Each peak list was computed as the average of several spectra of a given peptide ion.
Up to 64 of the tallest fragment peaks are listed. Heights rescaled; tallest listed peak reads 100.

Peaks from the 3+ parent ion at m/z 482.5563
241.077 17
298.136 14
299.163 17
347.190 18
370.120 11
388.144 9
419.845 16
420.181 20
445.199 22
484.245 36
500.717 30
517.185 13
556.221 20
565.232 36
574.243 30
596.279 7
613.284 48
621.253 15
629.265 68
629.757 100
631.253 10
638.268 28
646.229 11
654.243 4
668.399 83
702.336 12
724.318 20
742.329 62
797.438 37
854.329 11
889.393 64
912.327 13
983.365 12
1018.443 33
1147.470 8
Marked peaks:
y3: 347.190
y4: 484.245
y5: 613.284
y6: 742.329
y7: 889.393
y7 2+: 445.199
y8: 1018.443
y9: 1147.470
y9 2+: 574.243
y10 2+: 638.268
b3: 299.163
y5-H2O 2+: 298.136
y6-H2O: 724.318
y8-H2O 2+: 500.717
y9-H2O 2+: 565.232
y10-H2O 2+: 629.265
y10-NH3 2+: 629.757
Peptide call: GLQEEFEEHAEK (confident)
Modified residues: none | Matched intensity: 66% | Cleavages seen: 8 of 11

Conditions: This one is from Zea mays. Acquired with CID fragmentation.